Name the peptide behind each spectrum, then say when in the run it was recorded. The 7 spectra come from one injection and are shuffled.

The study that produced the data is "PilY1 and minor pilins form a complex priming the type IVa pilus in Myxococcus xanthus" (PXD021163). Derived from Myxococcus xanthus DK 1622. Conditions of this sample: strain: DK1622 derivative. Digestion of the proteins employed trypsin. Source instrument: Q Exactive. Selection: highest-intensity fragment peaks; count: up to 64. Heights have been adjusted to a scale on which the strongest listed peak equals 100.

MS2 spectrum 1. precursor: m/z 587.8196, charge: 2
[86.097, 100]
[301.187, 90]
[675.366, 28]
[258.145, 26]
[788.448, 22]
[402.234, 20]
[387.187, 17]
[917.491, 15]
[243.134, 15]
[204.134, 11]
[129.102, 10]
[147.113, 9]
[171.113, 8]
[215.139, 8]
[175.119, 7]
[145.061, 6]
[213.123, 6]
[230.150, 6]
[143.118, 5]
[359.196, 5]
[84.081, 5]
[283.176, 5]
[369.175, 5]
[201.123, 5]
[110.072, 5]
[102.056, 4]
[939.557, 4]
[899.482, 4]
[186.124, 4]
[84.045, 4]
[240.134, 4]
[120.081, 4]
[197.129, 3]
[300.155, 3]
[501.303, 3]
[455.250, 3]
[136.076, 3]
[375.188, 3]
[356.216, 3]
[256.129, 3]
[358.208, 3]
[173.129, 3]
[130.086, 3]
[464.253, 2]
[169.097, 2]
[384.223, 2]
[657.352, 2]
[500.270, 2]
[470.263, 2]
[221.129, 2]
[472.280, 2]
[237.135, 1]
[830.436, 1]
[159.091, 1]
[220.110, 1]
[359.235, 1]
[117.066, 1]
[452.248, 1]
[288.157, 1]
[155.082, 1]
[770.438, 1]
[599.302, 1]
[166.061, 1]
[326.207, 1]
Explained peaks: 84.05 -> imm(E-H2O); 84.08 -> imm(K-NH3); 86.10 -> imm(L/I); 102.06 -> imm(E); 117.07 -> a2; 129.10 -> y1-H2O; 130.09 -> y1-NH3; 143.12 -> int. GL-CO; 145.06 -> b2; 147.11 -> y1; 155.08 -> int. PG; 171.11 -> int. GL; 173.13 -> int. LS-CO; 186.12 -> y2-H2O; 201.12 -> int. LS; 204.13 -> y2; 215.14 -> int. LE-CO; 230.15 -> a3; 240.13 -> b3-H2O; 243.13 -> int. LE; 256.13 -> int. TPG; 258.15 -> b3; 283.18 -> y3-H2O; 288.16 -> int. LSS; 300.16 -> int. GLE; 301.19 -> y3; 356.22 -> int. LEL; 369.18 -> b4-H2O; 375.19 -> int. SSVT; 384.22 -> y4-H2O; 387.19 -> b4; 402.23 -> y4; 500.27 -> b5; 501.30 -> y5; 657.35 -> y7-H2O; 675.37 -> y7; 770.44 -> y8-H2O; 788.45 -> y8; 899.48 -> y9-H2O; 917.49 -> y9
Proposed sequence: SGLELSSVTPGK [firm]
RT: 44.1 min

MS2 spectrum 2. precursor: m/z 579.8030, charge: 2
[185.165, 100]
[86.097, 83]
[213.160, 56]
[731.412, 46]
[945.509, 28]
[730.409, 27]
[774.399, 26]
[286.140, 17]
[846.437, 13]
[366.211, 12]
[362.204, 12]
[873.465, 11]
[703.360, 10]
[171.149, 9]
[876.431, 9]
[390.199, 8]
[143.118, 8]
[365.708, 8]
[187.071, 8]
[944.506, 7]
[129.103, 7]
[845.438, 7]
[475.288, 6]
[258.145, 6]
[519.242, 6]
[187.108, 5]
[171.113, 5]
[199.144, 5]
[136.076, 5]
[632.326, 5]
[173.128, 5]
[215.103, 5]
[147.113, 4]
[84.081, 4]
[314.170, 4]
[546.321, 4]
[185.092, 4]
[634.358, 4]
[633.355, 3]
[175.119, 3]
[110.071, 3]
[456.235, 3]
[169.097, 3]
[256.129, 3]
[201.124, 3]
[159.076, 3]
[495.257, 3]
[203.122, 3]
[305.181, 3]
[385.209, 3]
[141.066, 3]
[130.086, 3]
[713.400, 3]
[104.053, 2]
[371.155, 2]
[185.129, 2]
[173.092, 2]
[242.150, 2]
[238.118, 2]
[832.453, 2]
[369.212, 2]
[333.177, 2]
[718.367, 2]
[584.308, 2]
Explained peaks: 84.08 -> imm(K-NH3); 86.10 -> imm(L/I); 129.10 -> y1-H2O; 130.09 -> y1-NH3; 147.11 -> y1; 159.08 -> a2; 187.07 -> b2; 242.15 -> int. VAA; 258.15 -> a3; 286.14 -> b3; 314.17 -> int. DVV; 333.18 -> y3; 385.21 -> b4; 390.20 -> y4; 519.24 -> y5; 632.33 -> y6; 703.36 -> y7; 774.40 -> y8; 873.47 -> y9
Proposed sequence: ADVVAALEGGEK [firm]
Further peaks fit a co-eluting peptide: LVVDPSAIGSAK, 2+, precursor 578.83. Ions: 213.16 -> b2; 305.18 -> y3; 362.20 -> y4; 475.29 -> y5; 546.32 -> y6; 633.36 -> y7; 730.41 -> y8; 845.44 -> y9; 944.51 -> y10
RT: 46.5 min

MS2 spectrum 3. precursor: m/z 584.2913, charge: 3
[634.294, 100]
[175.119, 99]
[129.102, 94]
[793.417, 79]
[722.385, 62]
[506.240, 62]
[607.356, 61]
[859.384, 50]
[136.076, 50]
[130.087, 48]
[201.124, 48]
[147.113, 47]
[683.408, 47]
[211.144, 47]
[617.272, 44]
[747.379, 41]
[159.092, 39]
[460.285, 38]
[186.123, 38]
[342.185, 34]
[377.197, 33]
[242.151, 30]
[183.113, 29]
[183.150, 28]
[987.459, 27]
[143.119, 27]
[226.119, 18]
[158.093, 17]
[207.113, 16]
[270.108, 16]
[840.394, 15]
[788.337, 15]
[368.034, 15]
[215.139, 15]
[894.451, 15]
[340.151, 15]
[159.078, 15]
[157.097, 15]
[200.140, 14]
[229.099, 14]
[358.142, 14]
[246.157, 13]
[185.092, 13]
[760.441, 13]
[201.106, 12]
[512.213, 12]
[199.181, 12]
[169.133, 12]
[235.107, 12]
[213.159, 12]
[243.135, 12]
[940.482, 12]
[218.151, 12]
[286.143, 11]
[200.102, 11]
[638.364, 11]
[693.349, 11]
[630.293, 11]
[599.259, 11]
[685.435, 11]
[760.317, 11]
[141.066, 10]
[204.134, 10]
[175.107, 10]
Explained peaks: 158.09 -> y1-NH3; 175.12 -> y1; 242.15 -> int. AAV; 246.16 -> y2; 460.29 -> y4; 506.24 -> b10-H2O++; 607.36 -> y5; 722.39 -> y6; 788.34 -> b7; 793.42 -> y7; 859.38 -> b8; 894.45 -> b9-CH4SO
Proposed sequence: LM(+15.99)GHDFAAVADFTLAR [firm]
RT: 74.1 min

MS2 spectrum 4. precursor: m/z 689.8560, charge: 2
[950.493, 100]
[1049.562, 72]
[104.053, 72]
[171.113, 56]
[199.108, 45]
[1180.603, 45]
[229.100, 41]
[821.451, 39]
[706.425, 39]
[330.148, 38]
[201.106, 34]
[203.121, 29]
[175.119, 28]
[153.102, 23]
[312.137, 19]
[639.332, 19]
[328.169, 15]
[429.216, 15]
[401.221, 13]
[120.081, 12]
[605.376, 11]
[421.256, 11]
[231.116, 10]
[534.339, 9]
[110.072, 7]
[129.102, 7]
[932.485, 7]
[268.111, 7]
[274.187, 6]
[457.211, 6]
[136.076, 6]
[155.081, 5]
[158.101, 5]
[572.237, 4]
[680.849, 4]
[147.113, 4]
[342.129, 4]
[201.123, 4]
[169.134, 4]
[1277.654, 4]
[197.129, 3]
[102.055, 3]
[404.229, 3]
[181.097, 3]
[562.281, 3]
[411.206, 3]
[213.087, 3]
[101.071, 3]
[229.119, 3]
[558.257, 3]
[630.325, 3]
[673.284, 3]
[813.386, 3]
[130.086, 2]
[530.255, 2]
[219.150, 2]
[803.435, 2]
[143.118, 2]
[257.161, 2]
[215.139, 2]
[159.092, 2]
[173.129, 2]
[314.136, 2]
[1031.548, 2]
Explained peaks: 102.06 -> imm(E); 104.05 -> imm(M); 120.08 -> imm(F); 171.11 -> a2; 175.12 -> y1; 181.10 -> b2-H2O; 199.11 -> b2; 201.11 -> int. PM-CO; 201.12 -> int. VE-CO; 203.12 -> int. MV-CO; 229.10 -> int. PM; 229.12 -> int. VE; 231.12 -> int. MV; 257.16 -> y2-NH3; 274.19 -> y2; 312.14 -> b3-H2O; 328.17 -> int. PMV; 330.15 -> b3; 401.22 -> a4; 404.23 -> y3-NH3; 411.21 -> b4-H2O; 421.26 -> y3; 429.22 -> b4; 457.21 -> int. PMVE; 534.34 -> y4; 558.26 -> b5; 572.24 -> int. PMVED; 605.38 -> y5; 630.33 -> y11-H2O++; 639.33 -> y11++; 673.28 -> b6; 680.85 -> p-H2O++; 706.43 -> y6; 803.44 -> y7-H2O; 821.45 -> y7; 932.49 -> y8-H2O; 950.49 -> y8; 1031.55 -> y9-H2O; 1049.56 -> y9; 1180.60 -> y10; 1277.65 -> y11
Proposed sequence: TPMVEDTALFVR [firm]
RT: 68.2 min

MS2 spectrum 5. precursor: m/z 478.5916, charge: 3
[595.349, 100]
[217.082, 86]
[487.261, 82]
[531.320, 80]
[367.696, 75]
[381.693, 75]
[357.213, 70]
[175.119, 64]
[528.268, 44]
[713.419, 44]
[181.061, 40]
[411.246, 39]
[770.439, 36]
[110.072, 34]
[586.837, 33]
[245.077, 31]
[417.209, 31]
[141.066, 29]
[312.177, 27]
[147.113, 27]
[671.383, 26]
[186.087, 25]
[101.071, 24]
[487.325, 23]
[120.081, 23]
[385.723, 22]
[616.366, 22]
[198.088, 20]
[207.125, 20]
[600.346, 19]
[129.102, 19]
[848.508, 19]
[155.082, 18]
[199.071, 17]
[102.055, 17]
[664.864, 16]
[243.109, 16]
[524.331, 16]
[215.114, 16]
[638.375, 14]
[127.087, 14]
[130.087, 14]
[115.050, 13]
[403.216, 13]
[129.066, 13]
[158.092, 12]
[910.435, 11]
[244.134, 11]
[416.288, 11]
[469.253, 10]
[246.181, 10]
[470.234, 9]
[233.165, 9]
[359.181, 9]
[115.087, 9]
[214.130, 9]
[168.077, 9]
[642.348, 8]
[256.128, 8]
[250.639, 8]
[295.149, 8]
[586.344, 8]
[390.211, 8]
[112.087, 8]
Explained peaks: 101.07 -> imm(Q); 102.06 -> imm(E); 110.07 -> imm(H); 112.09 -> imm(R-NH3); 158.09 -> y1-NH3; 175.12 -> y1; 217.08 -> a2; 245.08 -> b2; 295.15 -> y2-NH3; 312.18 -> y2; 411.25 -> y3; 524.33 -> y4; 531.32 -> y9++; 586.84 -> y10-NH3++; 595.35 -> y10++; 638.38 -> y5; 848.51 -> y7; 910.44 -> b8
Proposed sequence: DEQGRPLNIVHR [firm]
RT: 23.7 min

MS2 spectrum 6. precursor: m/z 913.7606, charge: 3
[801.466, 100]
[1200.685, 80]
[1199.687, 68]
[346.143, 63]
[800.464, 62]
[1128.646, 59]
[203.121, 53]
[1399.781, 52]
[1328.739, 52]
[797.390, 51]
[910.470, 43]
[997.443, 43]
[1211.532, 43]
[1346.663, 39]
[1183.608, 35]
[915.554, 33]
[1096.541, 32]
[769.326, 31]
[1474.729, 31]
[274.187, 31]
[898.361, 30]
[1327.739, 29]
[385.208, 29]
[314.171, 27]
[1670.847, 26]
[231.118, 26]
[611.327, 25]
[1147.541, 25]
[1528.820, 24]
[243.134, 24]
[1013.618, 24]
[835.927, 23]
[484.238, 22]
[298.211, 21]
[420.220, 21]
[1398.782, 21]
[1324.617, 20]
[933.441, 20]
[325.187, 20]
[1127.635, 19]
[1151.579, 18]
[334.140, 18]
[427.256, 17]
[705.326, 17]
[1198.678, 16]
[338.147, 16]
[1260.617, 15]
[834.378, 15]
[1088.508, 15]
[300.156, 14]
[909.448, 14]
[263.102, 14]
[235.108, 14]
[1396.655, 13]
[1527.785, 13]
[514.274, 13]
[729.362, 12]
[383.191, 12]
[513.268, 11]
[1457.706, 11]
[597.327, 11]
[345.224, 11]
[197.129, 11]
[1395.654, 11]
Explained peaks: 203.12 -> a2; 231.12 -> b2; 274.19 -> y2; 300.16 -> int. IGE; 325.19 -> int. PVQ; 334.14 -> int. DFA; 338.15 -> int. HEA; 345.22 -> y3; 346.14 -> b3; 611.33 -> y5; 729.36 -> y13-NH3++; 797.39 -> y7; 835.93 -> y15++; 909.45 -> y16++; 910.47 -> y8; 1088.51 -> y19++; 1183.61 -> y11; 1346.66 -> y12; 1457.71 -> y13-NH3; 1474.73 -> y13; 1670.85 -> y15
Proposed sequence: MVDFAGWDM(+15.99)PVQYSSVIGEHEAVR [firm]
Further peaks fit a co-eluting peptide: LAIEAQADVLPLAVSGTR, 2+, precursor 912.51. Ions: 298.21 -> b3; 420.22 -> y4; 427.26 -> b4; 800.46 -> y8; 1127.64 -> y11; 1198.68 -> y12
RT: 83.1 min

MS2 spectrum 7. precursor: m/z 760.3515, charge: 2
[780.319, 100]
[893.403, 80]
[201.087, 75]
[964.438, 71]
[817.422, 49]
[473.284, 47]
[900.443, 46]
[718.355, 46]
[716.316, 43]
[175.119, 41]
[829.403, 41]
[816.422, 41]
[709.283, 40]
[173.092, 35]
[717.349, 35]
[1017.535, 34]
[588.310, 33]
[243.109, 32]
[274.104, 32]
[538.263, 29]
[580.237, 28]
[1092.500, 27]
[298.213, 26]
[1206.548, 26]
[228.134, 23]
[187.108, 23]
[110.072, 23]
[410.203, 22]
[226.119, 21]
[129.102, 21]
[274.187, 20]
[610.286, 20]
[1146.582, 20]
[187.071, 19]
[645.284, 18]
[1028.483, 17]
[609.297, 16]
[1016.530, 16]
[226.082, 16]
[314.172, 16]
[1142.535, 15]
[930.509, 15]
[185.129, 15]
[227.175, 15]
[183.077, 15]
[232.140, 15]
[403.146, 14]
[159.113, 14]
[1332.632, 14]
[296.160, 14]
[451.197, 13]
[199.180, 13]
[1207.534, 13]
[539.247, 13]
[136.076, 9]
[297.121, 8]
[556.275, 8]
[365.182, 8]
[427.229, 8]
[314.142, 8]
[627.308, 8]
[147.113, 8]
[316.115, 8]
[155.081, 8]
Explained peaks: 173.09 -> a2; 175.12 -> y1; 183.08 -> b2-H2O; 185.13 -> int. AL; 201.09 -> b2; 228.13 -> int. LN; 243.11 -> int. NQ; 296.16 -> b3-H2O; 314.17 -> b3; 410.20 -> b4-H2O; 427.23 -> int. ALNQ; 451.20 -> y3; 538.26 -> b5-H2O; 539.25 -> b5-NH3; 556.28 -> b5; 580.24 -> y4; 609.30 -> b6-H2O; 610.29 -> b6-NH3; 627.31 -> b6; 645.28 -> y5-CH4SO; 709.28 -> y5; 716.32 -> y6-CH4SO; 780.32 -> y6; 829.40 -> y7-CH4SO; 893.40 -> y7; 900.44 -> y8-CH4SO; 964.44 -> y8; 1092.50 -> y9; 1206.55 -> y10
Proposed sequence: EALNQALAEEM(+15.99)ER [good]
RT: 40.5 min